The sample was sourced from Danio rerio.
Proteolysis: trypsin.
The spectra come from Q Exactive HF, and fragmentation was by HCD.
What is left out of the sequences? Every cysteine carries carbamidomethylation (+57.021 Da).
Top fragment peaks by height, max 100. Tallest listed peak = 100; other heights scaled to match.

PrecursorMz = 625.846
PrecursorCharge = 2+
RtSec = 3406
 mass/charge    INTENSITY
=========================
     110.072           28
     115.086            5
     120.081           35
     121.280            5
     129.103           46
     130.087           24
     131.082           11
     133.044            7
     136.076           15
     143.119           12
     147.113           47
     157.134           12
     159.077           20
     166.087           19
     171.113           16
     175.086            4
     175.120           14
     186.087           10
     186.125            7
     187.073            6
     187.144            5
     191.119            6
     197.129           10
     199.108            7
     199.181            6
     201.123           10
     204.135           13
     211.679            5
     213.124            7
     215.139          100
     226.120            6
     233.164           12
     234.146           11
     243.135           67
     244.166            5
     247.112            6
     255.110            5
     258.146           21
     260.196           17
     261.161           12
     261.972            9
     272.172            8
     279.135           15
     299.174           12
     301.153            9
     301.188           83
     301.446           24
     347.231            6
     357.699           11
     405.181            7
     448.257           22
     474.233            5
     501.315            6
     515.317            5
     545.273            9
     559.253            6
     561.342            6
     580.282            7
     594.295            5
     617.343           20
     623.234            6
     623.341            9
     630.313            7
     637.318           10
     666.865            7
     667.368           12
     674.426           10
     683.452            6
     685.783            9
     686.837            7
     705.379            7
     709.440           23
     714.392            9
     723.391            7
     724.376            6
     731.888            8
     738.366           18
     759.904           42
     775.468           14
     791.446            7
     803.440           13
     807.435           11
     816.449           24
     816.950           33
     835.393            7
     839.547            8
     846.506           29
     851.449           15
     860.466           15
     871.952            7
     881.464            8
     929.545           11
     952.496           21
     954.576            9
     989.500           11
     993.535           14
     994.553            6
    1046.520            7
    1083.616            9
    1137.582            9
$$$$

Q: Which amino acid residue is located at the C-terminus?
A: Lysine, symbol K.

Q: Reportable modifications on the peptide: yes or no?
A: Reportable modification: yes; oxidation on M4.

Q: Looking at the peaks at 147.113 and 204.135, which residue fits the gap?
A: The distance between the peaks is 57.022, which fits the residue mass of glycine (G), 57.021.

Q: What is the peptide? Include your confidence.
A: SAVM[Oxidation]ATLLFPGK
Match probability: 99%
Not ruled out: -

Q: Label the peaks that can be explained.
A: 147.113 (y_1), 204.135 (y_2), 301.188 (y_3), 448.257 (y_4), 561.342 (y_5), 674.426 (y_6), 775.468 (y_7), 846.506 (y_8), 159.077 (b_2), 258.146 (b_3), 405.181 (b_4), 803.440 (b_8), 129.103 (y_1-H2O), 130.087 (y_1-NH3), 186.125 (y_2-H2O), 929.545 (y_9-CH4SO), 559.253 (b_6-H2O), 131.082 (a_2), 120.081 (imm(F))
Probable co-eluting peptide: LGQTIDEFISK (2+, m/z 625.83): 171.113 (b_2), 234.146 (y_2), 299.174 (b_3), 347.231 (y_3), 623.341 (y_5), 738.366 (y_6), 851.449 (y_7), 952.496 (y_8), 1137.582 (y_10)